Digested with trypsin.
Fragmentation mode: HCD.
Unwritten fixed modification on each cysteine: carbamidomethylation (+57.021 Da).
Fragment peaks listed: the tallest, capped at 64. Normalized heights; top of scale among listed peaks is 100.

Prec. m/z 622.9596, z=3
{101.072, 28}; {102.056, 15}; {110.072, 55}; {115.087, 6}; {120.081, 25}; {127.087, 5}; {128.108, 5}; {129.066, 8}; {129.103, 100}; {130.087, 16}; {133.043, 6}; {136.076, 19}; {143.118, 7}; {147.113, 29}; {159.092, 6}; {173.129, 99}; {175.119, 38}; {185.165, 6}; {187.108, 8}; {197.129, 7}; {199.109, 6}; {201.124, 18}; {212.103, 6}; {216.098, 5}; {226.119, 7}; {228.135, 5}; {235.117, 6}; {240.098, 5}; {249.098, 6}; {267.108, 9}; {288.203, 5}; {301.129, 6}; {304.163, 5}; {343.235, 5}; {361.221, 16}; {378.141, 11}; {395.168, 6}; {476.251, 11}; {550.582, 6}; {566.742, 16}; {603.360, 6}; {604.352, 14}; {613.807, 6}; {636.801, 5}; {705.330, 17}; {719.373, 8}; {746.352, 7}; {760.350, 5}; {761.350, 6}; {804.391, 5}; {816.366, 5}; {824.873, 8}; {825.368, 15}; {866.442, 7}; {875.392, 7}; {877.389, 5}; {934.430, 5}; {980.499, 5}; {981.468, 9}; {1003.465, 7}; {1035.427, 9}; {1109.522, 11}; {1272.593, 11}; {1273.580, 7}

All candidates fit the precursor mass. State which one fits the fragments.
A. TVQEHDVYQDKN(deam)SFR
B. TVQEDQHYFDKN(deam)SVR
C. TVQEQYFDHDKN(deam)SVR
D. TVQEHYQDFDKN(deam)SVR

Candidate D: TVQEHYQDFDKN(deam)SVR. b and y ions matched: 5 for A, 8 for B, 7 for C and 11 for D.

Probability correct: 99%
Peak assignments: 173.129 is a2, 110.072 is imm(H), 175.119 is y1, 101.072 is imm(Q), 120.081 is imm(F), 136.076 is imm(Y), 201.124 is b2, 705.330 is y11²⁺, 361.221 is y3, 102.056 is imm(E), 825.368 is y13-NH3²⁺, 1109.522 is y9, 1272.593 is y10, 476.251 is y4, 981.468 is y8, 267.108 is int EH, 719.373 is y6, 187.108 is int SV, 824.873 is y13-H2O²⁺, 866.442 is y7, 249.098 is int EH-H2O, 301.129 is int HY, 395.168 is int QEH, 636.801 is y10²⁺, 228.135 is int VQ